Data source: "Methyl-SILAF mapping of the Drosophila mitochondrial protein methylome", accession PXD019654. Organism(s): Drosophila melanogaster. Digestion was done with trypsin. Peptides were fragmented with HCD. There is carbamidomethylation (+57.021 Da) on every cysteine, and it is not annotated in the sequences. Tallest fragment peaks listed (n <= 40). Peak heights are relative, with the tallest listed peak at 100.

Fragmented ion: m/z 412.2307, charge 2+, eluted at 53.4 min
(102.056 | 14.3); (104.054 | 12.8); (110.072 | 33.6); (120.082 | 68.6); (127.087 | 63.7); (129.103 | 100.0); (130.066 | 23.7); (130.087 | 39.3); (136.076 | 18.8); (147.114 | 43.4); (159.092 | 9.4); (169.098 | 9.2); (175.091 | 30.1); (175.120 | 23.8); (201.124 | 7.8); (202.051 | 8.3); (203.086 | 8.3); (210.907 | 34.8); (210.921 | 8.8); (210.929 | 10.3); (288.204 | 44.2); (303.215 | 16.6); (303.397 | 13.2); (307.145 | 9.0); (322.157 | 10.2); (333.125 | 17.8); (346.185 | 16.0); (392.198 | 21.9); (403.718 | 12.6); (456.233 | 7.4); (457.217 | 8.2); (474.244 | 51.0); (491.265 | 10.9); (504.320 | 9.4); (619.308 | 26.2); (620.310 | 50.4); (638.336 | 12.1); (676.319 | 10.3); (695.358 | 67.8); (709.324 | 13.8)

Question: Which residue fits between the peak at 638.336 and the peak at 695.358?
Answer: The peaks are 57.022 apart, matching glycine (G) with residue mass 57.021.

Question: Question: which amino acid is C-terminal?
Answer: Lysine, symbol K.

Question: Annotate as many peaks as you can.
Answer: imm(M) = 104.054 | imm(F) = 120.082 | y1-H2O = 129.103 | y1-NH3 = 130.087 | y1 = 147.114 | b2-NH3 = 169.098 | y4 = 392.198 | p-NH3++ = 403.718 | y5-NH3 = 474.244 | y5 = 491.265 | y6 = 638.336 | y7 = 695.358

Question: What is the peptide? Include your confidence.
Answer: KGFVGGMK (confidence 99%)